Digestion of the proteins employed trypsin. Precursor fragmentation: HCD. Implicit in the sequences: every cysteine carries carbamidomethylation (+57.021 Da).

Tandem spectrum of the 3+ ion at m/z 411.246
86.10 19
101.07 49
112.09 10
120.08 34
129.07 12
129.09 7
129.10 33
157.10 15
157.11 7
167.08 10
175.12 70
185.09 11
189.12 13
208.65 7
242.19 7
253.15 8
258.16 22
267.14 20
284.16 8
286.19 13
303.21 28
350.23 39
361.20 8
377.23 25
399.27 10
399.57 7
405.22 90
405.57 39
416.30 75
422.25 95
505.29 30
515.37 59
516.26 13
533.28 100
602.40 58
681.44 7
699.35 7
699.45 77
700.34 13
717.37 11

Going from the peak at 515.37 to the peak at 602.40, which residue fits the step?
The separation is 87.03, consistent with serine (S) at residue mass 87.03.

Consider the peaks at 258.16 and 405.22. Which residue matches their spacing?
Gap 147.06: phenylalanine (F), residue mass 147.07.

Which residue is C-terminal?
The residue is arginine (R).

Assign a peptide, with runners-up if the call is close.
RTFQPSVLKR 0.99

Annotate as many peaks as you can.
175.12 [y1], 303.21 [y2], 416.30 [y3], 208.65 [y3++], 515.37 [y4], 602.40 [y5], 699.45 [y6], 350.23 [y6++], 258.16 [b2], 405.22 [b3], 533.28 [b4], 267.14 [b4++], 717.37 [b6], 157.11 [y1-H2O], 286.19 [y2-NH3], 399.27 [y3-NH3], 681.44 [y6-H2O], 516.26 [b4-NH3], 699.35 [b6-H2O], 700.34 [b6-NH3], 377.23 [a3], 505.29 [a4], 405.57 [precursor-NH3+++], 157.10 [internal PS-CO], 167.08 [internal PS-H2O], 185.09 [internal PS], 242.19 [internal LK], 284.16 [internal PSV], 86.10 [L/I immonium], 101.07 [Q immonium], 112.09 [R-NH3 immonium], 120.08 [F immonium]

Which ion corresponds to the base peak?
m/z: 533.28 | Ion: b4 | Description: the first 4 residues (RTFQ), charge 1+

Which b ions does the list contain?
b2, b3, b4 and b6.